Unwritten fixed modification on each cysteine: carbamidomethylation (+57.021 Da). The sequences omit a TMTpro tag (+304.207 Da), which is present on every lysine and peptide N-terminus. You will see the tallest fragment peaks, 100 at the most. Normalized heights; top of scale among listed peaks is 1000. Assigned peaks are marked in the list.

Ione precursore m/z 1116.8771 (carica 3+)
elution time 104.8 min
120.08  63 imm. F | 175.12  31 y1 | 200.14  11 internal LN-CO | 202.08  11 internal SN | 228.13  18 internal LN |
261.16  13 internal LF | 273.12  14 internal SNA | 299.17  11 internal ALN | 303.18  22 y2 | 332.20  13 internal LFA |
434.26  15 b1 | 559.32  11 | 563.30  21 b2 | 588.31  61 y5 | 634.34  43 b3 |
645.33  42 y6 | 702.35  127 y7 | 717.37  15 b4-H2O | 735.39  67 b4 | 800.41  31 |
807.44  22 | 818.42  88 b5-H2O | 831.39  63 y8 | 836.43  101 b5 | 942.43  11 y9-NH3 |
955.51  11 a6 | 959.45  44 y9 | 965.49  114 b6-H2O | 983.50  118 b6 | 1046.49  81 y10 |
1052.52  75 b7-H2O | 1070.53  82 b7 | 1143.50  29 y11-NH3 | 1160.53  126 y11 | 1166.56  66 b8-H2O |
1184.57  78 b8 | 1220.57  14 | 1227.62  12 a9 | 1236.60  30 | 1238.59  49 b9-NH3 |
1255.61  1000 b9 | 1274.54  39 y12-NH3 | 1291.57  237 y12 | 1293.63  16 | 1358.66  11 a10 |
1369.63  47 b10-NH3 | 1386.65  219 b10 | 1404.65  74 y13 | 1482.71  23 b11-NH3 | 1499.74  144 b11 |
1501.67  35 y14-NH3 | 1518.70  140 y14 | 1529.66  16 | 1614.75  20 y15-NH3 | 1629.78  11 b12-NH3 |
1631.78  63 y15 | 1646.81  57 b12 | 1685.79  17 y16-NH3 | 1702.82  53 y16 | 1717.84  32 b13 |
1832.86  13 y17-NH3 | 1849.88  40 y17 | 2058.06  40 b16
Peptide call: EEATTFSNAMLFALNIMNSQEGGPSTQR (firm)
Modifications: only the fixed ones | Chemical formula: C136[13C]7H227N37[15N]2O49S2 | Monoisotopic mass: 3347.6087 Da | Precursor mass error: +0.2 ppm | Share of listed intensity explained: 97% | Bonds covered: 25 of 27 | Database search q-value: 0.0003

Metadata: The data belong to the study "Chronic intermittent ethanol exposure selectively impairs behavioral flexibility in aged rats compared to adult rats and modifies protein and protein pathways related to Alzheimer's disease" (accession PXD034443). Sample organism: Rattus norvegicus. Conditions of this sample: material: hippocampus; time: aged (70 weeks old at start); tmt mix: ethanol gavage and water gavage rats; fraction: 13. Peptides were produced with trypsin as the protease. Run on Q Exactive HF.